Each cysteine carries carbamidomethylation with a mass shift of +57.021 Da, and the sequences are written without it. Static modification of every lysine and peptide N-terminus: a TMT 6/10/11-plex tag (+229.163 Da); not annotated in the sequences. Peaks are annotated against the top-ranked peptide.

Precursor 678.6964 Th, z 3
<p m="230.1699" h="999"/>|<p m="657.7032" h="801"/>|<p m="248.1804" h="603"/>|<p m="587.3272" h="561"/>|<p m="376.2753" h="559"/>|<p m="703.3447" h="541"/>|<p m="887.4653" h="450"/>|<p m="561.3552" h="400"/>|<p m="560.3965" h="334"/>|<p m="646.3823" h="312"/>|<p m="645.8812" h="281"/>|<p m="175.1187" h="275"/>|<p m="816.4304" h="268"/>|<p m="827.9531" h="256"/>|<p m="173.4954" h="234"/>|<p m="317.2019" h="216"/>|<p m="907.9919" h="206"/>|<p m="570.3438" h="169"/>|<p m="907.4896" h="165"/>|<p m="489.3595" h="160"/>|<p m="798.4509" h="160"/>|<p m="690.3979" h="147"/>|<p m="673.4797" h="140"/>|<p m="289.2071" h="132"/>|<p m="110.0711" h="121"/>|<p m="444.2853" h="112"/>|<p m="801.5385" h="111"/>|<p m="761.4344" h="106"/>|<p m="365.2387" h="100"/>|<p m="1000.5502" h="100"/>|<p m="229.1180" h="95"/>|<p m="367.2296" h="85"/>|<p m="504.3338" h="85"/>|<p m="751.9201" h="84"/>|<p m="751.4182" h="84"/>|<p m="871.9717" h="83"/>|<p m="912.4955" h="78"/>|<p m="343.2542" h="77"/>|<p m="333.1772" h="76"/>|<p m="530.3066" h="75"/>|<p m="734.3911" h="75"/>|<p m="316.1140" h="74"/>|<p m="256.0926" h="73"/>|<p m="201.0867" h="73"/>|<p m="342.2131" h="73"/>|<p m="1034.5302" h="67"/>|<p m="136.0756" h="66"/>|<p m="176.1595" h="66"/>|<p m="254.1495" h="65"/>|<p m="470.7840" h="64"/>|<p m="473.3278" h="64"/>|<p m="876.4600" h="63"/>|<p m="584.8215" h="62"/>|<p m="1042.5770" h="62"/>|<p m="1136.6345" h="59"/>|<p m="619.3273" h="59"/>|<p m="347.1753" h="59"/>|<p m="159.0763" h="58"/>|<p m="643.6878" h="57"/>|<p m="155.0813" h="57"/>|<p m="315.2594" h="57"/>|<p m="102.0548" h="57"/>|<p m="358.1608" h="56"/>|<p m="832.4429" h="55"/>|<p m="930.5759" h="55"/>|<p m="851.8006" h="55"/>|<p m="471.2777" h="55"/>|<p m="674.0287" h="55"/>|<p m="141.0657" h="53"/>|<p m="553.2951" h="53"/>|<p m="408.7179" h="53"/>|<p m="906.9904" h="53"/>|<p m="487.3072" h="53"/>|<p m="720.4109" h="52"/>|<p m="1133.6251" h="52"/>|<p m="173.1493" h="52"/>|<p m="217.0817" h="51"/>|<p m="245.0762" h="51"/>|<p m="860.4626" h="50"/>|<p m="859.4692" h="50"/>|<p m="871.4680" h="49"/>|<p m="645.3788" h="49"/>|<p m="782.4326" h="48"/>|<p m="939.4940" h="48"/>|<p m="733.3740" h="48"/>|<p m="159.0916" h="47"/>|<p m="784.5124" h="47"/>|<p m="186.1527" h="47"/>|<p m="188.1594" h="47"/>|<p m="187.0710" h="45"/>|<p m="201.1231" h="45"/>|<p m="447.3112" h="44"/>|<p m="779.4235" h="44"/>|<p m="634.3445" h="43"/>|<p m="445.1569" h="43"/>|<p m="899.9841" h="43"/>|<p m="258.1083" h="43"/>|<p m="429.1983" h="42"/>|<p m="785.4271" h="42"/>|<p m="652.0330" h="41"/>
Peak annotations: {"102.0548": "immonium E", "230.1699": "intact tag", "258.1083": "AEG internal", "316.1140": "DAE internal", "376.2753": "y1", "487.3072": "y2-NH3", "504.3338": "y2", "561.3552": "y3", "690.3979": "y4", "703.3447": "b4", "761.4344": "y5", "816.4304": "b5", "859.4692": "a6", "876.4600": "y6", "887.4653": "b6", "1000.5502": "b7", "1034.5302": "y8"}
Leading candidate: TEQDLALGTDAEGQK (prob. 99%)
Elemental formula: C80[13C]8H146N20[15N]2O32; Intensity explained: 31%; Backbone bonds with an ion: 10 of 14; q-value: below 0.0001

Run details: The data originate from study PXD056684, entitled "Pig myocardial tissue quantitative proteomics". Species: Sus scrofa domesticus. The sample: strain: Large White; material: myocardial tissue. Peptides were generated by digestion with trypsin. These are HCD spectra acquired on Orbitrap Fusion.